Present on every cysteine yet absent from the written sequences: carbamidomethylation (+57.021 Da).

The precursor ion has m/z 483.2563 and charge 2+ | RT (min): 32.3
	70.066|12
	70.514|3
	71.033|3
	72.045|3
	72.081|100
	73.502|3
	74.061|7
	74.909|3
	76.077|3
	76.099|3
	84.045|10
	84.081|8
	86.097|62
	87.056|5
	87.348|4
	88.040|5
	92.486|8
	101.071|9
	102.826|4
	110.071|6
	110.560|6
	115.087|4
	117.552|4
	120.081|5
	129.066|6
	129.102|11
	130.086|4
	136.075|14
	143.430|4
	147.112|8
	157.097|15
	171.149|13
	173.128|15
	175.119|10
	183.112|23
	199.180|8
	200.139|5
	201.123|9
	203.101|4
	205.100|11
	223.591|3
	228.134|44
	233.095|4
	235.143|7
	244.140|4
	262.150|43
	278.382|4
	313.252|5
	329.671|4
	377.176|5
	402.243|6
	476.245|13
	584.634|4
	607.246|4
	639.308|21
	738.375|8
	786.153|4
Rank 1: GAVVYVDSR
Reliability: 0.99
Mods: none
Elemental formula: C42H68N12O14
Explained intensity: 46%
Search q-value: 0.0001
Source protein: Ketimine reductase mu-crystallin (CRYM, A0A671WTW6)
Measured neutral mass: 964.498 Da
Residues the ladder does not order: G1-A2
Ions assigned:
72.081  V immonium
88.040  D immonium
101.071  a2
129.066  b2
136.075  Y immonium
175.119  y1
200.139  a3
228.134  b3
244.140  y2-H2O
262.150  y2
377.176  y3
476.245  y4
639.308  y5
738.375  y6

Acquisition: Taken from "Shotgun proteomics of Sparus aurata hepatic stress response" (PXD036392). Sample origin: Sparus aurata. Sample conditions: material: liver; trial: overcrowding; time: 54 days. Enzyme: trypsin. The experiment used Q Exactive as its mass spectrometer.